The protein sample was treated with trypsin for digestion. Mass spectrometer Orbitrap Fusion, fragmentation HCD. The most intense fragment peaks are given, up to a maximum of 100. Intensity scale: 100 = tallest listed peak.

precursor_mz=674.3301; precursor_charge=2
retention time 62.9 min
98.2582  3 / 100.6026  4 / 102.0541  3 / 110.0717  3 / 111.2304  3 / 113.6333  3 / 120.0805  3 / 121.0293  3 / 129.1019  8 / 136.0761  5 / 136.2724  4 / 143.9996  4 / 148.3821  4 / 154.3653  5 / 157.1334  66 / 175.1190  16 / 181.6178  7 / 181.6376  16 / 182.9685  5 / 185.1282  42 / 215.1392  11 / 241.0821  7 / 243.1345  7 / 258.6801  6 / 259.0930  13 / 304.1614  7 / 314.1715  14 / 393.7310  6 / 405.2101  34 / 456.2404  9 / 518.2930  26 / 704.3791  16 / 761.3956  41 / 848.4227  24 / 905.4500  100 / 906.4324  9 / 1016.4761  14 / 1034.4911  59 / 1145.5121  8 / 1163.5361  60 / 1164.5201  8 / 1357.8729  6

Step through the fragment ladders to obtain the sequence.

The neutral mass of the precursor (m/z 674.3301, 2+) is 1346.646 Da.

y series, C-terminal end first, starting from the mass of water plus a proton (19.018):
y1 175.1190: +156.1012 = R
y2 304.1614: +129.0424 = E
y3 405.2101: +101.0487 = T
y4 518.2930: +113.0829 = L/I
y5 704.3791: +186.0861 = W
y6 761.3956: +57.0165 = G
y7 848.4227: +87.0271 = S
y8 905.4500: +57.0273 = G
y9 1034.4911: +129.0411 = E
y10 1163.5361: +129.0450 = E
Remainder from the last y ion to MH+: 184.12 = a gap that fits A + L/I (order open)

The b ions, taken from the N-terminus, build up from a proton (1.007):
b2 185.1282: +184.1209 = a gap that fits A + L/I (order open)
b3 314.1715: +129.0433 = E

What the steps support is [184.1209 Da]EEGSGWLTER; they leave the rest open. I and L are not distinguished.

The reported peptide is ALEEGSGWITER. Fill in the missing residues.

The gap of 184.1209 is AL, calculated 184.121.
The peptide's calculated mass is 1346.647 Da.

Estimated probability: 0.99
Assigned peaks: 175.1190 is y1; 304.1614 is y2; 405.2101 is y3; 518.2930 is y4; 704.3791 is y5; 761.3956 is y6; 848.4227 is y7; 905.4500 is y8; 1034.4911 is y9; 1163.5361 is y10; 185.1282 is b2; 314.1715 is b3; 1016.4761 is y9-18; 1145.5121 is y10-18; 157.1334 is a2; 215.1392 is internal-IT; 241.0821 is internal-EE-18; 243.1345 is internal-LE; 259.0930 is internal-EE; 102.0541 is imm E